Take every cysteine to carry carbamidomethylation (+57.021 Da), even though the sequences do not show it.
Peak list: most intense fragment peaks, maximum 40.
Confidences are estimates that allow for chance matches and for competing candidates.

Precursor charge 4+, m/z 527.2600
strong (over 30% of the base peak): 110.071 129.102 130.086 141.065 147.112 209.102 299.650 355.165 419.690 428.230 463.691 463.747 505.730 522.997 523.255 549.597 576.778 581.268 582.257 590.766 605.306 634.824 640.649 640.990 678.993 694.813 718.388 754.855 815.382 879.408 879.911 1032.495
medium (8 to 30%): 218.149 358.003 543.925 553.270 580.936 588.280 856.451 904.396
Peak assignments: y1+ = 147.112 | y2+ = 218.149 | y5+ = 605.306 | y6+ = 718.388 | y7++ = 428.230 | y8++ = 463.747 | y11++ = 634.824 | y16+++ = 640.649 | y17+++ = 678.993 | b5+ = 581.268 | b6++ = 355.165 | b7++ = 419.690 | b10++ = 590.766 | b12++ = 694.813 | b14++ = 815.382 | b14+++ = 543.925 | b15++ = 879.408 | y1-H2O+ = 129.102 | y1-NH3+ = 130.086 | y5-NH3+ = 588.280 | y10-NH3++ = 576.778 | y13-NH3++ = 754.855 | b10-NH3++ = 582.257 | a5+ = 553.270 | prec-NH3++++ = 522.997 | internal AH = 209.102 | H immonium = 110.071 | b15++ isotope = 879.911
Potential peptides: {"ADKEHQEVQDAHIQQMAK": "90%"}
PTMs: none
Mass error: +7.1 ppm
Matched intensity: 73%
From protein: Cilia- and flagella- associated protein 210 (CFAP210, Q0VFZ6)
Position in protein: 424-441

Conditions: The biological source of the sample is Homo sapiens. Digestion of the proteins employed trypsin. The experiment used HCD for fragmentation.